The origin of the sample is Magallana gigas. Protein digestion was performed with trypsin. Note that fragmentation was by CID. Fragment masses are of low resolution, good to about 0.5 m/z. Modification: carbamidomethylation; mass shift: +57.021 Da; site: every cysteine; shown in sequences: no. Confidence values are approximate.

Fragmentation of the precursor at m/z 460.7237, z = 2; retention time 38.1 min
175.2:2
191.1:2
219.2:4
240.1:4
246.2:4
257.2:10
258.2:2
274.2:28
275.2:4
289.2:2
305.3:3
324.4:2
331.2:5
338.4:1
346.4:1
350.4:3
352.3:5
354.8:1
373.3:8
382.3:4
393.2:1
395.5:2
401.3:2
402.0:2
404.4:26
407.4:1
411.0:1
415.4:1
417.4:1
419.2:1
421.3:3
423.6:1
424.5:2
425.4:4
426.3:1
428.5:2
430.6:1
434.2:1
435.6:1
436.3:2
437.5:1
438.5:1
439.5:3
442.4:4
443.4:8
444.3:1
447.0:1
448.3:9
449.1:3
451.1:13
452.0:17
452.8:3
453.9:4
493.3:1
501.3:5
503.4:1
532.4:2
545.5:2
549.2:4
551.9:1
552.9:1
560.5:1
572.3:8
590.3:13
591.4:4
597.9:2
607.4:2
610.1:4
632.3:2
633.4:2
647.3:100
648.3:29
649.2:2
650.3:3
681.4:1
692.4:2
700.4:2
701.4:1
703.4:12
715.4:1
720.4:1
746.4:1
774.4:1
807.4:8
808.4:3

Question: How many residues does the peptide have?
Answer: It has 8 residues.

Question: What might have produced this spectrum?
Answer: ICGPGFNR (0.99)

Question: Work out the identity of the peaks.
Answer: {"289.2": "y2", "590.3": "y5", "647.3": "y6", "807.4": "y7", "404.4": "y7²⁺", "274.2": "b2", "331.2": "b3", "632.3": "b6", "572.3": "y5-H2O", "257.2": "b2-NH3", "246.2": "a2", "452.0": "parent-H2O²⁺", "591.4": "y5 13C", "648.3": "y6 13C", "808.4": "y7 13C"}